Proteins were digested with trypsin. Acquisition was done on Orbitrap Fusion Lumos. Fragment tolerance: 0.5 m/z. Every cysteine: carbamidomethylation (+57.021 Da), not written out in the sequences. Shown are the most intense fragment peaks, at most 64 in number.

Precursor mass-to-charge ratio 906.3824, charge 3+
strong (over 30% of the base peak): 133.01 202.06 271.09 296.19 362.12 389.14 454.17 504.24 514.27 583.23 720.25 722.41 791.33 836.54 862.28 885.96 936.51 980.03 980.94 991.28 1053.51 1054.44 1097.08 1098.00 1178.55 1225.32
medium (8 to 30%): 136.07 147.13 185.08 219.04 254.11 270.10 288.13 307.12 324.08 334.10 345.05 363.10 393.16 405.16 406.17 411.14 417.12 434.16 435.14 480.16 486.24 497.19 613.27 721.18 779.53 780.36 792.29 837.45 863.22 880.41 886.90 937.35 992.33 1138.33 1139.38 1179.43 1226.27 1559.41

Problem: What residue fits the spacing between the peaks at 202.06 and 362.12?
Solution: The observed gap, 160.06, agrees with the residue mass of cysteine (C) with carbamidomethylation, 160.03.

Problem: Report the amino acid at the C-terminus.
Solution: K, that is, lysine.

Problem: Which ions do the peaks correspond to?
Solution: 147.13 -> y1 +K, 307.12 -> y2 +C, 454.17 -> y3 +F, 583.23 -> y4 +E, 720.25 -> y5 +H, 791.33 -> y6 +A, 862.28 -> y7 +A, 991.28 -> y8 +E, 1138.33 -> y9 +F, 1225.32 -> y10 +S, 613.27 -> y10^2, 722.41 -> y12^2 +SM, 836.54 -> y14^2 +LD, 885.96 -> y15^2 +V, 936.51 -> y16^2 +T, 980.03 -> y17^2 +S, 1053.51 -> y18^2 +F, 1097.08 -> y19^2 +S, 1178.55 -> y20^2 +Y, 202.06 -> b2 +SN, 362.12 -> b3 +C, 185.08 -> b2-17, 345.05 -> b3-17, 334.10 -> a3, 497.19 -> a4, 136.07 -> imm(Y), 363.10 -> b3 M+1, 721.18 -> y5 M+1, 792.29 -> y6 M+1, 863.22 -> y7 M+1, 992.33 -> y8 M+1, 1139.38 -> y9 M+1, 1226.27 -> y10 M+1

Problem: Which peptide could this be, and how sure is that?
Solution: {"SNCYSFSTVLDSMSFEAAHEFCK": "very high, 99%"}

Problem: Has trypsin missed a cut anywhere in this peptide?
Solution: Missed cleavages: none.

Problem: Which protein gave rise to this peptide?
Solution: Secretory phospholipase A2 receptor (PLA2R1, Q13018), residues 1259 to 1281.